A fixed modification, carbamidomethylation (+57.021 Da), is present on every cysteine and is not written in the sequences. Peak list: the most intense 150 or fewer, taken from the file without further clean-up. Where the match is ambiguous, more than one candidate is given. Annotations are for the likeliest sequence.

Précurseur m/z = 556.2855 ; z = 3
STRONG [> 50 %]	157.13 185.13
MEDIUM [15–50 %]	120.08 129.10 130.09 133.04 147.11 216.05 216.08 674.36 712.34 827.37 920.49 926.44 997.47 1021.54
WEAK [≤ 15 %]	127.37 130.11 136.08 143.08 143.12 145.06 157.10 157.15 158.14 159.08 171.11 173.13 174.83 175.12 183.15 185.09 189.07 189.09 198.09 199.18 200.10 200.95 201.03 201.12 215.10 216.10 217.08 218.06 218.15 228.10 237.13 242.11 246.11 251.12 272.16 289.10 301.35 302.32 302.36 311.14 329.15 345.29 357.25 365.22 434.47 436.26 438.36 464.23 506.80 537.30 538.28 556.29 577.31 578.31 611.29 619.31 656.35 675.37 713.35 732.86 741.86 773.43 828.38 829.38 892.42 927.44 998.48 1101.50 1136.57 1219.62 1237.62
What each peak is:
120.08 → imm. F
129.10 → y1-H2O
130.09 → y1-NH3
130.11 → y1-H2O 13C
145.06 → int. SG
147.11 → y1
157.13 → a2
158.14 → a2 13C
159.08 → int. AS
185.13 → b2
189.09 → int. TD-CO
198.09 → int. ASG-H2O
201.12 → y2-NH3
216.10 → int. ASG
217.08 → int. TD
218.15 → y2
228.10 → int. SGT-H2O
237.13 → int. VH
246.11 → int. SGT
272.16 → b3
365.22 → y3
436.26 → y4
537.30 → y5
619.31 → y11++
656.35 → y6-H2O
674.36 → y6
732.86 → y14-H2O++
741.86 → y14++
773.43 → y7
920.49 → y8
1021.54 → y9
1136.57 → y10
1219.62 → y11-H2O
1237.62 → y11
Shortlist: {"LASGTTDTFVHTAFAK": "99%"}
Calculated monoisotopic mass: 1665.8362 Da | Precursor mass error: -0.9 ppm | Bond coverage: 13 of 15 | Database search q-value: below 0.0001 | Protein match: Clathrin heavy chain (QR46_0544, A0A132NZG0) | Location: 964-979 | Organism: Giardia duodenalis | Measured neutral mass: 1665.835 Da

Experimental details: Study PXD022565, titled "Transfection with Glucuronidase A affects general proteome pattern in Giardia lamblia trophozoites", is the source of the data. The biological source of the sample is Giardia duodenalis assemblage B. Recorded for this sample: strain: WBC6; material: trophozoites; genotype: wild type (untransfected); medium: modified TYI-S-33. The proteins underwent trypsin digestion. Instrument: Q Exactive HF; fragmentation: HCD.